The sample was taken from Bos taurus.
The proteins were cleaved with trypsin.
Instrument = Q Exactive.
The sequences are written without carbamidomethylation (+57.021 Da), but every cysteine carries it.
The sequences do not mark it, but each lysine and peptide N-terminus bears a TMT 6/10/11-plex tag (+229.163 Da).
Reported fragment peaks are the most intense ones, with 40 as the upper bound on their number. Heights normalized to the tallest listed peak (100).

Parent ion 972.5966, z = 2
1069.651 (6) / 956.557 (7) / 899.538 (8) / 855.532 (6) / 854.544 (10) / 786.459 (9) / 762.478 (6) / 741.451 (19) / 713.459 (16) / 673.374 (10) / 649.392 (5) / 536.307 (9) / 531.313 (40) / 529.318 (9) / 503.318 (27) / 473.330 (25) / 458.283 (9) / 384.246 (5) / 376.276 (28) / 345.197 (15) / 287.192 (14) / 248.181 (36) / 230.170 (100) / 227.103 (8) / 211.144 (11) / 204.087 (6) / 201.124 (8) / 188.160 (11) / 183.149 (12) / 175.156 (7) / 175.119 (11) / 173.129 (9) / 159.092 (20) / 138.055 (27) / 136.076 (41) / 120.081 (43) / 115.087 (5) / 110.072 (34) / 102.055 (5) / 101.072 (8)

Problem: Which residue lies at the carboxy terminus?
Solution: The residue is lysine (K).

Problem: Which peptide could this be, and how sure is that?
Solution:
* DLASGLIGLLLICK, good

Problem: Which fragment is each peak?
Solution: whole tag at 230.170 | b1 at 345.197 | y1 at 376.276 | b2 at 458.283 | b3 at 529.318 | y2 at 536.307 | y3 at 649.392 | b5 at 673.374 | y4 at 762.478 | b6 at 786.459 | b7 at 899.538 | b8 at 956.557 | b9 at 1069.651

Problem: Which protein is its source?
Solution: Coagulation factor V (F5, Q28107), residues 513 to 526.

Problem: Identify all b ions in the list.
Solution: b1, b2, b3, b5, b6, b7, b8 and b9.

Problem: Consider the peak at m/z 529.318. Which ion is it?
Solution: The identity of the m/z 529.318 peak is b3: the first 3 residues (DLA), charge 1+.